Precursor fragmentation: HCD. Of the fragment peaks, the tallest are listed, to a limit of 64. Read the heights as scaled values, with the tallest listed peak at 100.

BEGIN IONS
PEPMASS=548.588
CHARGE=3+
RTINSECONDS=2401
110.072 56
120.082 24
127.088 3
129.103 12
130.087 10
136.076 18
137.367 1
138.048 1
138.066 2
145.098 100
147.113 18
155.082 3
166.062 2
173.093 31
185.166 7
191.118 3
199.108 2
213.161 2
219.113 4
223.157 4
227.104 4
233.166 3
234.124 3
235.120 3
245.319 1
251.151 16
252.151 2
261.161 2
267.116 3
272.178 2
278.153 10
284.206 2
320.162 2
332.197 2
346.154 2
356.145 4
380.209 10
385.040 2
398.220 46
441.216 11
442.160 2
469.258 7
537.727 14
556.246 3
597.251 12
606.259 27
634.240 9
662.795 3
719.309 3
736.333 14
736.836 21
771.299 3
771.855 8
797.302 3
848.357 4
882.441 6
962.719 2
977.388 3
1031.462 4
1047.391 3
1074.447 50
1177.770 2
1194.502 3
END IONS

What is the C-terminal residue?
The residue is lysine (K).

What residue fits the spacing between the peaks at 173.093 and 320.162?
A residue mass of 147.068, that of phenylalanine (F), matches the observed gap of 147.069.

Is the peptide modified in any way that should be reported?
Negative.

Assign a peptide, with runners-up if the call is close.
TAFLHPEEYDYMK - confident, 99%

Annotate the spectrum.
imm(H) (110.072), imm(F) (120.082), y1-H2O+ (129.103), y1-NH3+ (130.087), imm(Y) (136.076), a2+ (145.098), y1+ (147.113), b2-H2O+ (155.082), b2+ (173.093), AF-CO internal (191.118), PE-CO internal (199.108), AF internal (219.113), LH-CO internal (223.157), PE internal (227.104), FL-CO internal (233.166), HP internal (235.120), LH internal (251.151), FL internal (261.161), y2+ (278.153), b3+ (320.162), AFL internal (332.197), PEE internal (356.145), FLH internal (398.220), y3+ (441.216), YDY internal (442.160), AFLH internal (469.258), y8++ (537.727), y4+ (556.246), y9-H2O++ (597.251), y9++ (606.259), PEEYD internal (634.240), y10++ (662.795), y5+ (719.309), y11++ (736.333), y11++ isotope (736.836), y12++ (771.855), PEEYDY internal (797.302), y6+ (848.357), y7+ (977.388), y8+ (1074.447)

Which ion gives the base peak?
The identity of the m/z 145.098 peak is a2+: the first 2 residues (TA), charge 1+, minus CO.

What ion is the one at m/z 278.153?
mz=278.153; ion=y2+; description=the last 2 residues (MK), charge 1+

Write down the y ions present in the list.
y1, y2, y3, y4, y5, y6, y7, y8, y9, y10, y11 and y12.

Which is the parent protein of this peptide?
Calumenin (CALU, O43852), residues 177 to 189.